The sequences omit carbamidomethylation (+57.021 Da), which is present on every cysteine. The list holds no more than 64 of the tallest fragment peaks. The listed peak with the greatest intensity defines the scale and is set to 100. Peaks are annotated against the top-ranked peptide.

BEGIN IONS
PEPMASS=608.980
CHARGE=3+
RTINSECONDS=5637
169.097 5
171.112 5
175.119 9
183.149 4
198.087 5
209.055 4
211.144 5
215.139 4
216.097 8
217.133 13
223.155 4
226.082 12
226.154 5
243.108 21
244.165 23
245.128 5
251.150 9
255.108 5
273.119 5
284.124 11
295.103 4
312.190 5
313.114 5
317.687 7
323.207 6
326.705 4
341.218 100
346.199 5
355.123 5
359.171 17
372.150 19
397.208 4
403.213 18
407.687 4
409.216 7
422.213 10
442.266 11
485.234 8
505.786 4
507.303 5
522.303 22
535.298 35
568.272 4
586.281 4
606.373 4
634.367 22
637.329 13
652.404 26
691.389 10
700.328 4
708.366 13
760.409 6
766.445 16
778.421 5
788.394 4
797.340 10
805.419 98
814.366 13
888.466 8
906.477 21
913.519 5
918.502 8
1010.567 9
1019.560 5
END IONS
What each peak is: 171.112 is y3^2+, 226.082 is b2-NH3, 226.154 is y2-H2O, 243.108 is b2, 244.165 is y2, 312.190 is int(PLT), 323.207 is y3-H2O, 326.705 is y6^2+, 341.218 is y3, 355.123 is b3-NH3, 359.171 is int(NPF), 372.150 is b3, 442.266 is y4, 485.234 is b4, 505.786 is y9^2+, 568.272 is b5-H2O, 586.281 is b5, 652.404 is y6, 700.328 is b6, 766.445 is y7, 797.340 is b7-NH3, 814.366 is b7, 913.519 is y8, 1010.567 is y9
Leading candidate: NQELTNNPFNPLTPPK with an M+1 precursor - fairly confident, 90%
Modified residues: none; Theoretical neutral mass: 1822.9214 Da; Intensity explained: 43%; Neutral mass: 1823.918 Da (M+1 peak); Order not fixed by the main ion series: N1-Q2, P11-L12, P15-K16
Probably mixed in: HLGNLVGSQLPADLYAR, 3+, precursor 608.66. Ions: 175.119 is y1, 251.150 is b2, 409.216 is y3, 422.213 is b4, 522.303 is y4, 535.298 is b5, 634.367 is b6, 637.329 is y5, 691.389 is b7, 708.366 is y6, 778.421 is b8, 805.419 is y7, 906.477 is b9, 918.502 is y8, 1019.560 is b10

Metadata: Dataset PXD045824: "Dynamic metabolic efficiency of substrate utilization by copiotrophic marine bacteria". Species listed for the study: Alteromonas macleodii and Ruegeria pomeroyi DSS-3. The sample: strain: DSS-3; material: cells; medium: acetate. Cleaved with trypsin. Analysis was carried out on Orbitrap Fusion.